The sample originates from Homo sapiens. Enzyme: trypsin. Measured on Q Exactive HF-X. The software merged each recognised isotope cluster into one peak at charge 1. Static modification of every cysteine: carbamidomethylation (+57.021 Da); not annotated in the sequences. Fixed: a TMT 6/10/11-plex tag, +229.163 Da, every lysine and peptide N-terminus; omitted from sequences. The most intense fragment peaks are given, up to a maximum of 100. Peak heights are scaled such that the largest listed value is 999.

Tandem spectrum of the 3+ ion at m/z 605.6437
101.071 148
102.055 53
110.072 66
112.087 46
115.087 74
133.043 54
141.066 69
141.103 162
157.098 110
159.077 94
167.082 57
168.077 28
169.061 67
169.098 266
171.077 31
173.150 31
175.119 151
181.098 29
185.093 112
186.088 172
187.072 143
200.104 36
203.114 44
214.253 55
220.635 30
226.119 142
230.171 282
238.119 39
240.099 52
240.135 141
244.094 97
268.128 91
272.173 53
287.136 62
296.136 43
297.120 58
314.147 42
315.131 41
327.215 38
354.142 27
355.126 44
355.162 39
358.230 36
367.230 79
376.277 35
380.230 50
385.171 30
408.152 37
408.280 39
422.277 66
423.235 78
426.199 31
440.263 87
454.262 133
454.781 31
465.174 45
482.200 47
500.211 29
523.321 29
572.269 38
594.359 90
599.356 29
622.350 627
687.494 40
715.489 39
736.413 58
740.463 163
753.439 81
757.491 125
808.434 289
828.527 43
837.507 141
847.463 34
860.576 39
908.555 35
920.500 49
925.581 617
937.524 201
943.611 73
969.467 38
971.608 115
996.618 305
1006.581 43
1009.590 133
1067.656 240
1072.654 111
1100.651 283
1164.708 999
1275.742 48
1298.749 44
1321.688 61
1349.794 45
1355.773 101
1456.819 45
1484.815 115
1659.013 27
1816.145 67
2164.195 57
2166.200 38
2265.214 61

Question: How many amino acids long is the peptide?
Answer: 15 amino acid residues.

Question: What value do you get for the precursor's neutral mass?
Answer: 1813.909 Da, calculated as (m/z − 1.00728) × 3.

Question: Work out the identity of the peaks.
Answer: y1 +R (175.119), y4 +PPA (440.263), y4++ (220.635), y8 (808.434), b1 +H (367.230), b2 +S (454.262), b4 +PA (622.350), b6 +PQ (847.463), y4-NH3 (423.235), a3 (523.321), a4 (594.359), imm(Q) (101.071), imm(H) (110.072), imm(R-NH3) (112.087), imm(C(cam)) (133.043), whole tag (230.171)

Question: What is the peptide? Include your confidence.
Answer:
- HSPAPQCPSPSPPAR (secure)